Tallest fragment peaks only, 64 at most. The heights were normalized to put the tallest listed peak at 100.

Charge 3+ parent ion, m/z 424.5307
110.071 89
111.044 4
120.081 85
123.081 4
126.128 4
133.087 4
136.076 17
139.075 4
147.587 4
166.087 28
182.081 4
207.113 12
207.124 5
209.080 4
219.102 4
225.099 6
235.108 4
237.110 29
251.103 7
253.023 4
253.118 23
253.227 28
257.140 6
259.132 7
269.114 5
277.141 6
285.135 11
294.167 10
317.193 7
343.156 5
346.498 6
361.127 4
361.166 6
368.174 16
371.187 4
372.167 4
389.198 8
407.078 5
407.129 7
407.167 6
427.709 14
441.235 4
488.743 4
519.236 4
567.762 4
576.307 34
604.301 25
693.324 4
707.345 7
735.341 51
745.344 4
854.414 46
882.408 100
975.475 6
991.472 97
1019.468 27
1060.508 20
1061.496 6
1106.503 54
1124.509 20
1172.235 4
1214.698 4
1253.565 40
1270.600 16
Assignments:
m/z 882.408: b_6+
m/z 991.472: a_7+
m/z 110.071: imm(H)
m/z 120.081: imm(F)
m/z 1106.503: b_8+
m/z 735.341: b_5+
m/z 854.414: a_6+
m/z 576.307: a_4+
m/z 166.087: y_1+
m/z 1019.468: b_7+
m/z 604.301: b_4+
m/z 253.118: y_2+
m/z 136.076: imm(Y)
m/z 368.174: b_5++
m/z 285.135: internal-FH
m/z 294.167: b_2+
m/z 707.345: a_5+
m/z 277.141: b_2-NH3+
m/z 225.099: internal-HS
m/z 257.140: internal-FH-CO
m/z 372.167: y_3-H2O+
m/z 567.762: y_8++
m/z 147.587: b_2++
m/z 139.075: b_2-NH3++
m/z 441.235: b_3+
m/z 235.108: y_2-H2O+
m/z 519.236: y_4-H2O+
Call: HRFYMFHSF 99%
Mods: none; Precursor error: -0.2 ppm; Share of listed intensity explained: 70%; Backbone bonds with an ion: 8 of 8; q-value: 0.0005; Taxon: Homo sapiens; Neutral mass: 1270.570 Da

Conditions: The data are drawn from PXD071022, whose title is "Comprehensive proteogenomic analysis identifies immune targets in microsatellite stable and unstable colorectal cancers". The sample was taken from Homo sapiens. Sample conditions: material: primary tumor tissue (colon); clinical group: colorectal adenocarcinoma; extract: HLA class I peptides (W6/32 immunoprecipitation). Sample preparation did not include digestion with a protease. Recorded on Orbitrap Ascend.